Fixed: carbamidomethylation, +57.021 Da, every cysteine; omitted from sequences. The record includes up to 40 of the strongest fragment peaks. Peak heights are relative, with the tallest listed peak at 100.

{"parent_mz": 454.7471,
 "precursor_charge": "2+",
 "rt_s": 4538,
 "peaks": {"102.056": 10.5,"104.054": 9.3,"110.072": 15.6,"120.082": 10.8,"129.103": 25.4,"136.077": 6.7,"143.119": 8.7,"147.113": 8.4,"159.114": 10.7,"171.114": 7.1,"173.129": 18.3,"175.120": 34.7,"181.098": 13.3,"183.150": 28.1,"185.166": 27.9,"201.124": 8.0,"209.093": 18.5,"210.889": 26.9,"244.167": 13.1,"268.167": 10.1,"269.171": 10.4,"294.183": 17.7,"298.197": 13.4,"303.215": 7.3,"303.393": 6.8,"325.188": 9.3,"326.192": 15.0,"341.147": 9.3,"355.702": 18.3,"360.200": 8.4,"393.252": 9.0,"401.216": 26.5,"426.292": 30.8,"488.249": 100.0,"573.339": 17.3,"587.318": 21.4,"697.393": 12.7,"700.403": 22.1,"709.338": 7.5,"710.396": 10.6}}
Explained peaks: 102.06 = imm(E); 175.12 = y1; 181.10 = a2; 209.09 = b2; 294.18 = a3; 401.22 = y3; 488.25 = y4; 587.32 = y5; 700.40 = y6
Interpretation: (-17.03)-QPLVSPER (secure)
Modified residues: cyclisation to pyroglutamate on the N-terminus; Chemical formula: C40H65N11O13; Calculated monoisotopic mass: 907.4763 Da; Intensity explained: 39%; Bond coverage: 5 of 7; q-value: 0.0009; Taxon: Drosophila melanogaster; Measured neutral mass: 907.480 Da; Order taken from the database: Q1-P2, P6-E7

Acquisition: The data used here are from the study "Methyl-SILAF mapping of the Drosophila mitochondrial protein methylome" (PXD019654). The sample was taken from Drosophila melanogaster. Proteins were subjected to digestion with trypsin. These are HCD spectra.